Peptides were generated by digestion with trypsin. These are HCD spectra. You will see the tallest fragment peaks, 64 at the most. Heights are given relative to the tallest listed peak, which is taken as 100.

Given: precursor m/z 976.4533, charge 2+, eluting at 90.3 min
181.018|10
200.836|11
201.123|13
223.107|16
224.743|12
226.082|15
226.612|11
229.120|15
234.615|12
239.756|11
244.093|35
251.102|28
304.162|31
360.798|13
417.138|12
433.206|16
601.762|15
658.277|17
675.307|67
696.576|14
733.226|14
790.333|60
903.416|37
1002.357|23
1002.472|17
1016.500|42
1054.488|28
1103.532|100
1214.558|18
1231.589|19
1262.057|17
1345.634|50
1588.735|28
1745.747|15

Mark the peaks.
1103.53 y(9); 675.31 y(5); 790.33 y(6); 1345.63 y(11); 1016.50 y(8); 903.42 y(7); 244.09 DQ internal; 304.16 y(2); 251.10 b(2); 1588.74 y(13); 1231.59 y(10); 1214.56 y(10)-17; 658.28 y(5)-17; 433.21 y(3); 223.11 a(2); 229.12 ID internal; 201.12 SI internal

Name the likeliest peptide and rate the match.
YSIDQNQSLLDQNEER
Est. probability: 99%

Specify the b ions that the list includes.
b2.

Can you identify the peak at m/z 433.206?
The peak at m/z 433.206 is the ion y(3), which here means the last 3 residues (EER), charge 1+.